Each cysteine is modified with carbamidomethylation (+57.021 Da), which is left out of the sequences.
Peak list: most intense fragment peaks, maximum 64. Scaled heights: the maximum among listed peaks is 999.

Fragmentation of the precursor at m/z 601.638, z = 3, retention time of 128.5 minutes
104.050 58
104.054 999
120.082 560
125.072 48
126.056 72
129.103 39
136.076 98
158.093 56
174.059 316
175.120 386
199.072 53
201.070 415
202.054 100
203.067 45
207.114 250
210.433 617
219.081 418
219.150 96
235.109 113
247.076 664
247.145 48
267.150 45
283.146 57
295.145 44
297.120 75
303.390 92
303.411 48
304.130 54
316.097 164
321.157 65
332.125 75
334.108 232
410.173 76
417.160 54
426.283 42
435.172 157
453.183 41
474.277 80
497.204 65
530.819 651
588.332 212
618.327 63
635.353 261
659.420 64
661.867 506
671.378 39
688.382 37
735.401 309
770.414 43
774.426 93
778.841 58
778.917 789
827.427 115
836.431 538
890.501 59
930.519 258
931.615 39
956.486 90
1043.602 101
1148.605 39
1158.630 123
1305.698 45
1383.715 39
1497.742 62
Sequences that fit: {"MDSFFDLGVRPSLYR": 0.99}
Chemical formula: C82H123N21O23S
Calculated monoisotopic mass: 1801.8821 Da
Organism: Drosophila melanogaster
Cleavage: one end was not made by the enzyme
Order taken from the database: G8-R10, P11-Y14
Peak annotations: {"imm. M": 104.054, "imm. F": 120.082, "imm. Y": 136.076, "y1-17": 158.093, "y1": 175.120, "internal DS": 203.067, "internal SF-28": 207.114, "a2": 219.081, "internal SF": 235.109, "b2": 247.076, "internal FF-28": 267.150, "internal FF": 295.145, "b3-18": 316.097, "y2-17": 321.157, "b3": 334.108, "internal FFD": 410.173, "internal LGVR": 426.283, "y8^2": 474.277, "internal DSFF": 497.204, "y9^2": 530.819, "y10^2": 588.332, "y5-17": 618.327, "y5": 635.353, "y11^2": 661.867, "y12^2": 735.401, "y6-17": 774.426, "y13^2": 778.917, "y14-18^2": 827.427, "y14^2": 836.431, "y8-17": 930.519, "y9-17": 1043.602, "y10-17": 1158.630, "y11-17": 1305.698}

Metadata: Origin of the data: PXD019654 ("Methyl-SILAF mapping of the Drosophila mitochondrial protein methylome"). organism=Drosophila melanogaster. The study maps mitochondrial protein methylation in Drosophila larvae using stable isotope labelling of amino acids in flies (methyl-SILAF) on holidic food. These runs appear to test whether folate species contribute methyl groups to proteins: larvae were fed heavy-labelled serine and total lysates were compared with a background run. Proteins were subjected to digestion with trypsin. The experiment used HCD for fragmentation.